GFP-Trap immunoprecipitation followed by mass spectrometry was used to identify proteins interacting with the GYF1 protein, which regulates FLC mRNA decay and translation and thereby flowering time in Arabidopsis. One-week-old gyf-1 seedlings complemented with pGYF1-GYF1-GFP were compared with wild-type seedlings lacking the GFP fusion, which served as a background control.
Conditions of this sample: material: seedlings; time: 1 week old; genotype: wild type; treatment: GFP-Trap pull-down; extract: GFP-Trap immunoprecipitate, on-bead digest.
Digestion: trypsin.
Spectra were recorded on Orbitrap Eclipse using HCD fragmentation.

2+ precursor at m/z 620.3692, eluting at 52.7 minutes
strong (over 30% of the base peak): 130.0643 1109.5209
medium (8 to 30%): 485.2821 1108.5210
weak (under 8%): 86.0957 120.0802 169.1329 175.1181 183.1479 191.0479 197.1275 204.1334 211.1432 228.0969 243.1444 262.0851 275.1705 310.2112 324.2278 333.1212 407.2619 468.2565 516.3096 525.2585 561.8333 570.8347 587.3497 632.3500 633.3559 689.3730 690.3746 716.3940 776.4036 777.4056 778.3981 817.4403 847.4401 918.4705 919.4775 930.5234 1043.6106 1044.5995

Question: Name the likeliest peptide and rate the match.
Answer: VPLLTEAGAIAGK
Conf.: high, 99%
Competing matches: none close

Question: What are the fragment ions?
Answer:
* 204.1334 = y(2)
* 275.1705 = y(3)
* 516.3096 = y(6)
* 587.3497 = y(7)
* 716.3940 = y(8)
* 817.4403 = y(9)
* 930.5234 = y(10)
* 1043.6106 = y(11)
* 570.8347 = y(12) 2+
* 197.1275 = b(2)
* 310.2112 = b(3)
* 561.8333 = y(12)-H2O 2+
* 169.1329 = a(2)
* 86.0957 = imm(L/I)

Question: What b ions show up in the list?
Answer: b2 and b3.

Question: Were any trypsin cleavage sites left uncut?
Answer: It has none.

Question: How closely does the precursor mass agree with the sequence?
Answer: Theoretical m/z 620.3690; mass error +0.3 ppm.